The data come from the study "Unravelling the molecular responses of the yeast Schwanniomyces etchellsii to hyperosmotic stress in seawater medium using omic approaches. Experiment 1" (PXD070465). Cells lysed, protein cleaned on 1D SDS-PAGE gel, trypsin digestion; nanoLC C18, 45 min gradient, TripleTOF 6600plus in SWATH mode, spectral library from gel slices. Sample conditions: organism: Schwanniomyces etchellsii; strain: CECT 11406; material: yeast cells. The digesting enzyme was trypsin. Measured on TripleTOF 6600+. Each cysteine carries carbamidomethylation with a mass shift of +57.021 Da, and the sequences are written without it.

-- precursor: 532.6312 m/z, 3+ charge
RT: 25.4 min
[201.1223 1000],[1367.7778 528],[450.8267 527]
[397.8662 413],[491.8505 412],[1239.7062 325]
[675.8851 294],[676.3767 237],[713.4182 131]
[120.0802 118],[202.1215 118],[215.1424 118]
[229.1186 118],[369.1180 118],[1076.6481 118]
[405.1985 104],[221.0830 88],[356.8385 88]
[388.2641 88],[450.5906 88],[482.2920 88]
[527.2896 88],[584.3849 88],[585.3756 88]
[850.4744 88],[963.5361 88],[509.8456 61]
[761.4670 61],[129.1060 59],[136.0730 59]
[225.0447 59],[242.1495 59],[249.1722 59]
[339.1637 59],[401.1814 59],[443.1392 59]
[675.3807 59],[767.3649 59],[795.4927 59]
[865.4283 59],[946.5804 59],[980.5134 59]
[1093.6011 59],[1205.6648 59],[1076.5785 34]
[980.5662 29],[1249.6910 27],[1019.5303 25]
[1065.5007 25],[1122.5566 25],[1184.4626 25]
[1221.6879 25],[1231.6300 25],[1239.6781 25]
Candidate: DIQYLLHEPVLQK
How sure: almost certain
Molecular formula: C74H118N18O21
Calculated monoisotopic mass: 1594.8719 Da
Error: -0.1 ppm
Fragment assignments:
136.0730,imm. Y
201.1223,a2
229.1186,b2
242.1495,internal-IQ
339.1637,b3-H2O
482.2920,y8++
584.3849,y5
675.3807,y11-H2O++
675.8851,y11-NH3++
713.4182,y6
850.4744,y7
1076.6481,y9
1221.6879,y10-H2O
1239.7062,y10
1367.7778,y11